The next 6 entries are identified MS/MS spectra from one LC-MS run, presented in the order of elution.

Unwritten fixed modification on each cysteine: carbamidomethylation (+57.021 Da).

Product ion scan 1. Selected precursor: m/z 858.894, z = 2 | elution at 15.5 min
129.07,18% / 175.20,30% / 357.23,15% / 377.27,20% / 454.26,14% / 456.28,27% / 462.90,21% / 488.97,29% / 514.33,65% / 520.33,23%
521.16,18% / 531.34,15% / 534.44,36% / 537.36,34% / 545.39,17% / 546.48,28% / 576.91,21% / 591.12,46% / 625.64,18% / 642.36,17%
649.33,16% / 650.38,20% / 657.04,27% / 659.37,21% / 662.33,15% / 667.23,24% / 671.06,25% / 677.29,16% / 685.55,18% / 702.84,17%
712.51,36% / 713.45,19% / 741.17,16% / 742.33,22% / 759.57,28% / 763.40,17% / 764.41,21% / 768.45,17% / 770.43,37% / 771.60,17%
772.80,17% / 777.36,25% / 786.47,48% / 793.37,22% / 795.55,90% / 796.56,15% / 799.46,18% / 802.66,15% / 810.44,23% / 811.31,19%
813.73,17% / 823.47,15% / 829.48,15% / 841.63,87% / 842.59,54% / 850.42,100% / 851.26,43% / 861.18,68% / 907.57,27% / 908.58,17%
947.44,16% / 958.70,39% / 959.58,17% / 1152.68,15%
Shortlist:
1. LRADANEHCLCTEK, 99%
Molecular formula: C68H113N23O25S2; Calculated mass: 1715.7719 Da; Species: Toxoplasma gondii; Neutral mass: 1715.773 Da
Annotated peaks: 377.27 [y3+], 537.36 [y4+], 650.38 [y5+], 810.44 [y6+], 947.44 [y7+], 802.66 [y13++], 456.28 [b4+], 770.43 [b7+], 907.57 [b8+], 534.44 [b9++], 591.12 [b10++], 671.06 [b11++], 1152.68 [a10+], 793.37 [y6-NH3+ or y13-H2O++], 771.60 [b7+ isotope], 908.58 [b8+ isotope]

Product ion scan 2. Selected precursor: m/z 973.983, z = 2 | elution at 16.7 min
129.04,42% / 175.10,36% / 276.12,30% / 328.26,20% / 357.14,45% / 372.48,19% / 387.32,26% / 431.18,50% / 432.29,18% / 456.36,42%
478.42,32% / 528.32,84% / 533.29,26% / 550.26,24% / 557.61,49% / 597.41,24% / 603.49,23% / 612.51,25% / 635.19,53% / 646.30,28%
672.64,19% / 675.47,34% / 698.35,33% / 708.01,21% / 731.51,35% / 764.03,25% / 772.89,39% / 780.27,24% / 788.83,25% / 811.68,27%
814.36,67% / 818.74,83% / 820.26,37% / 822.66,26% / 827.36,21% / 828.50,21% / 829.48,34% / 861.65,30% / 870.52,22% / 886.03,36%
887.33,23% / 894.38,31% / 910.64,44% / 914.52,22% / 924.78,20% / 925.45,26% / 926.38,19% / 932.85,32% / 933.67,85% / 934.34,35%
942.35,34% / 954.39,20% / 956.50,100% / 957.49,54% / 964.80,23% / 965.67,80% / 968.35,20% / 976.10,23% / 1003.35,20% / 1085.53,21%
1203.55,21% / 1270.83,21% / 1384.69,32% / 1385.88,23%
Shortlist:
1. QLEKDLAAQM(ox)QEDKQR, 90%
Molecular formula: C79H135N25O30S; Calculated mass: 1945.9527 Da; Species: Toxoplasma gondii; Neutral mass: 1945.951 Da
Annotated peaks: 175.10 [y1+], 431.18 [y3+], 675.47 [y5+], 788.83 [y13++], 1203.55 [y10-NH3+], 597.41 [b5-NH3+], 964.80 [parent-H2O++], 432.29 [y3+ isotope]

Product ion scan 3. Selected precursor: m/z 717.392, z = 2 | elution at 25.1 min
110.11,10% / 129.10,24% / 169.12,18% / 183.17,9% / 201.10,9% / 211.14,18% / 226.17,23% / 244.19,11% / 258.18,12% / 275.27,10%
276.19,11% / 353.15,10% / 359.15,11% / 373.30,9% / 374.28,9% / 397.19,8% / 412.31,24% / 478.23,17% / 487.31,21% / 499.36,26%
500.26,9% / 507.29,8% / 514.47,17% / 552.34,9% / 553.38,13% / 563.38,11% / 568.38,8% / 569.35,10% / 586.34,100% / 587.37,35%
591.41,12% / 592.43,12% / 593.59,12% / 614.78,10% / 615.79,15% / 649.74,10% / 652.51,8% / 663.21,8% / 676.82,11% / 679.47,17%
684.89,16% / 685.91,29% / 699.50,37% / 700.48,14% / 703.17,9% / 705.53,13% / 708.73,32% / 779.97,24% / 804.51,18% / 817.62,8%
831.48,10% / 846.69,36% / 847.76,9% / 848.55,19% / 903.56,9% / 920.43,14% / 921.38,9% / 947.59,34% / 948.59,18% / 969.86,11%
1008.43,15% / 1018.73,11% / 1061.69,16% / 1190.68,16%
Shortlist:
1. KDDKTFIPTNVR, 99%
Molecular formula: C63H104N18O20; Calculated mass: 1432.7674 Da; Species: Toxoplasma gondii; Neutral mass: 1432.769 Da
Annotated peaks: 586.34 [y5+], 699.50 [y6+], 846.69 [y7+], 947.59 [y8+], 1190.68 [y10+], 244.19 [b2+], 359.15 [b3+], 487.31 [b4+], 848.55 [b7+], 568.38 [y5-H2O+], 569.35 [y5-NH3+], 226.17 [b2-H2O+], 831.48 [b7-NH3+], 708.73 [parent-H2O++], 587.37 [y5+ isotope], 700.48 [y6+ isotope], 847.76 [y7+ isotope], 948.59 [y8+ isotope]

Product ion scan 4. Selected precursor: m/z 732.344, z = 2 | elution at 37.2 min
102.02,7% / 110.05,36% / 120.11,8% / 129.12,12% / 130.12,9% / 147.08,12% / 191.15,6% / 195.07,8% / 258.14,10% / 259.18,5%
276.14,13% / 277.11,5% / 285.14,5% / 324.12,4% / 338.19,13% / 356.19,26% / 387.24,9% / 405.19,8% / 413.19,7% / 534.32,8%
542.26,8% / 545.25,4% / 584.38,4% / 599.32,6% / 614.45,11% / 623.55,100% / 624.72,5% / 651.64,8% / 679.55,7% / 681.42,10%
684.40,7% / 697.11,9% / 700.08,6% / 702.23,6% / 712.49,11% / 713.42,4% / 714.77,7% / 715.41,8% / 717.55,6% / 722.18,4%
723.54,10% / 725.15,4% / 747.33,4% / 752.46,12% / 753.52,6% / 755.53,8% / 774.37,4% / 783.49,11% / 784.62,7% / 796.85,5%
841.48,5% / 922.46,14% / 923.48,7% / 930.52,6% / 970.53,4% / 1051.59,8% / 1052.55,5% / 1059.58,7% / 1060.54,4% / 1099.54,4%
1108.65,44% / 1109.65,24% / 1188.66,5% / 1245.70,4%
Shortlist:
1. AFHGEGLAFEEEK, 99%
Molecular formula: C66H94N16O22; Calculated mass: 1462.6729 Da; Species: Toxoplasma gondii; Neutral mass: 1462.673 Da
Annotated peaks: 147.08 [y1+], 276.14 [y2+], 405.19 [y3+], 534.32 [y4+], 681.42 [y5+], 752.46 [y6+], 922.46 [y8+], 1051.59 [y9+], 1108.65 [y10+], 1245.70 [y11+], 623.55 [y11++], 697.11 [y12++], 356.19 [b3+], 413.19 [b4+], 542.26 [b5+], 599.32 [b6+], 712.49 [b7+], 783.49 [b8+], 930.52 [b9+], 1059.58 [b10+], 1188.66 [b11+], 129.12 [y1-H2O+], 258.14 [y2-H2O+], 387.24 [y3-H2O+], 614.45 [y11-H2O++], 338.19 [b3-H2O+], 191.15 [a2+], 684.40 [a7+], 755.53 [a8+], 723.54 [parent-H2O++], 110.05 [immonium H], 120.11 [immonium F], 713.42 [b7+ isotope], 753.52 [y6+ isotope], 784.62 [b8+ isotope], 923.48 [y8+ isotope], 1052.55 [y9+ isotope], 1060.54 [b10+ isotope], 1109.65 [y10+ isotope]

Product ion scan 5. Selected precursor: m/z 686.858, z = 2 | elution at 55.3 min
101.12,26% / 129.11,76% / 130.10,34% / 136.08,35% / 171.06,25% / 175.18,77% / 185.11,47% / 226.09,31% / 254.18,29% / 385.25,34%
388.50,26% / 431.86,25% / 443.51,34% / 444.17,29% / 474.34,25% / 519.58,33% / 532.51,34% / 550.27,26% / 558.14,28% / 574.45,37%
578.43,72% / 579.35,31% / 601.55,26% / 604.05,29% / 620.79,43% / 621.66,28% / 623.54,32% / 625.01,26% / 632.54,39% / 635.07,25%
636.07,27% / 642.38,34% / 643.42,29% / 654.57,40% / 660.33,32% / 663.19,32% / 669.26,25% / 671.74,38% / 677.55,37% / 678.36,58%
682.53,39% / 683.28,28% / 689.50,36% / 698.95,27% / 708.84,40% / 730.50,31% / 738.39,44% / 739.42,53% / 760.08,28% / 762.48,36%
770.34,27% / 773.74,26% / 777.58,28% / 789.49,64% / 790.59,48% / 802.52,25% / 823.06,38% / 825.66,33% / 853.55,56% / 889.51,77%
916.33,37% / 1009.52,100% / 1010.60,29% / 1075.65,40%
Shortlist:
1. SPLSVSLDADAAAR, 99%
Molecular formula: C57H97N17O22; Calculated mass: 1371.6994 Da; Species: Toxoplasma gondii; Neutral mass: 1371.701 Da
Annotated peaks: 175.18 [y1+], 388.50 [y4+], 574.45 [y6+], 689.50 [y7+], 802.52 [y8+], 889.51 [y9+], 1075.65 [y11+], 185.11 [b2+], 385.25 [b4+]

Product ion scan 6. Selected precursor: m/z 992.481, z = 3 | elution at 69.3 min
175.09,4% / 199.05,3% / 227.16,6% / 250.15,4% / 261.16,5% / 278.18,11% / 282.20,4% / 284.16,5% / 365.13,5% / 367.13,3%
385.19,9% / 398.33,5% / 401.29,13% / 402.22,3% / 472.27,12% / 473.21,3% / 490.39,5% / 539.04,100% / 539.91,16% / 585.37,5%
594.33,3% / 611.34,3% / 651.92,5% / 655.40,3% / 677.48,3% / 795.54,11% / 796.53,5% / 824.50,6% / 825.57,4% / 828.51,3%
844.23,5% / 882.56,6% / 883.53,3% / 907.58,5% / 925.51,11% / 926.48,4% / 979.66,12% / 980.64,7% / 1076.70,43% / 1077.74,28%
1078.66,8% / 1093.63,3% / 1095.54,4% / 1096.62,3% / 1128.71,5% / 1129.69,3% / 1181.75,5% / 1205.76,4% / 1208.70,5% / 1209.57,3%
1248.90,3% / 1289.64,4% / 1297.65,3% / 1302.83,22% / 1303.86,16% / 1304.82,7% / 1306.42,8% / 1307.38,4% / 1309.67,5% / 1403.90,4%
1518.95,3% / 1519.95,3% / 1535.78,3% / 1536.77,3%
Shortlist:
1. NYSPPPSSQTETPADTPEPPSPLLAPER, 99%
Molecular formula: C130H199N33O47; Calculated mass: 2974.4196 Da; Species: Toxoplasma gondii; Neutral mass: 2974.421 Da
Annotated peaks: 175.09 [y1+], 401.29 [y3+], 472.27 [y4+], 585.37 [y5+], 795.54 [y7+], 398.33 [y7++], 882.56 [y8+], 979.66 [y9+], 490.39 [y9++], 1076.70 [y10+], 539.04 [y10++], 1205.76 [y11+], 1302.83 [y12+], 651.92 [y12++], 1403.90 [y13+], 1518.95 [y14+], 844.23 [y16++], 1306.42 [y25++], 278.18 [b2+], 365.13 [b3+], 1289.64 [b12+], 261.16 [b2-NH3+], 828.51 [b16-H2O++], 250.15 [a2+], 402.22 [y3+ isotope], 473.21 [y4+ isotope], 796.53 [y7+ isotope], 883.53 [y8+ isotope], 980.64 [y9+ isotope], 1077.74 [y10+ isotope], 1303.86 [y12+ isotope], 1519.95 [y14+ isotope]

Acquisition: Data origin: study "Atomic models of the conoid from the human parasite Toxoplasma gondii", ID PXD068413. Species of origin: Toxoplasma gondii. The peptides come from proteins digested with trypsin. The peptides were measured on Orbitrap Eclipse. Fragment tolerance: 0.5 m/z.